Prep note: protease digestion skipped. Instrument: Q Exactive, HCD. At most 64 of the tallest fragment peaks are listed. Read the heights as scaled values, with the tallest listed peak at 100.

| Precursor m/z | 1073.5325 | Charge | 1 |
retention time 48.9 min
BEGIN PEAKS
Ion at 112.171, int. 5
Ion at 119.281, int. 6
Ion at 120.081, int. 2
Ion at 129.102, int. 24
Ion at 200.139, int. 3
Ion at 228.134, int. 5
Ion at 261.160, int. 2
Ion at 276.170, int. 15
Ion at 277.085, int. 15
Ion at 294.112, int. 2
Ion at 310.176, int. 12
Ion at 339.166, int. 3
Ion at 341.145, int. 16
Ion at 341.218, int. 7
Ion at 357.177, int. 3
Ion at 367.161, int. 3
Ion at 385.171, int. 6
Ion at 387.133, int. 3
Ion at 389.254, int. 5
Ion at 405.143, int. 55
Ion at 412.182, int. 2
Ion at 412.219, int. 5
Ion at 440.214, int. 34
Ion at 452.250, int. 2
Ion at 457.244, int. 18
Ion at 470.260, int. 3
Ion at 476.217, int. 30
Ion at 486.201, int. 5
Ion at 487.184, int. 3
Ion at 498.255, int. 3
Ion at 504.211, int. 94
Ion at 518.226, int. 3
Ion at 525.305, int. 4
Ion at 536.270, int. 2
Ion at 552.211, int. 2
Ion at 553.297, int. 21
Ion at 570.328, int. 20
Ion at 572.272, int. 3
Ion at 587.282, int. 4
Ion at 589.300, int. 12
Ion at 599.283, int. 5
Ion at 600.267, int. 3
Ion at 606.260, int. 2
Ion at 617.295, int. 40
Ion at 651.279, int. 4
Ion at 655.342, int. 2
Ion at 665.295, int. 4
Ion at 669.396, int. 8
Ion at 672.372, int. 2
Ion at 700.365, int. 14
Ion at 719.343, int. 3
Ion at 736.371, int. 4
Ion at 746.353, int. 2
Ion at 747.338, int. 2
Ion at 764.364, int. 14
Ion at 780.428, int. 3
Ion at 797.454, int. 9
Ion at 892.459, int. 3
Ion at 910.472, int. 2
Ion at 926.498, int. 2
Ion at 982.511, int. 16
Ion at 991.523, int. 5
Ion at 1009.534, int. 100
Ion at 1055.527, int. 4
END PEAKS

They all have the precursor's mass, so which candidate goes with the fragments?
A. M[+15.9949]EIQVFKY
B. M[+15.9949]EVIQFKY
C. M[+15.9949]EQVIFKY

M[+15.9949]EQVIFKY, option C. A count of matched b and y ions gives 9 for A, 8 for B and 12 for C.

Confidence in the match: 99%
Assignments:
ion	m/z
immonium F	120.08
int QV-CO	200.14
int QV	228.13
int IF	261.16
int FK	276.17
b2	277.09
y2	310.18
int EQV-H2O	339.17
b3-CH4SO	341.15
int QVI	341.22
int EQV	357.18
int IFK	389.25
b3	405.14
b4-CH4SO	440.21
y3	457.24
int EQVI	470.26
a4	476.22
b4-H2O	486.20
b4-NH3	487.18
b4	504.21
y4-NH3	553.30
y4	570.33
a5	589.30
b5-H2O	599.28
b5-NH3	600.27
b5	617.30
y5	669.40
b6-CH4SO	700.37
a6	736.37
b6-H2O	746.35
b6-NH3	747.34
b6	764.36
y6-NH3	780.43
y6	797.45
b7	892.46
y7	926.50
parent-CH4SO	1009.53
parent-H2O	1055.53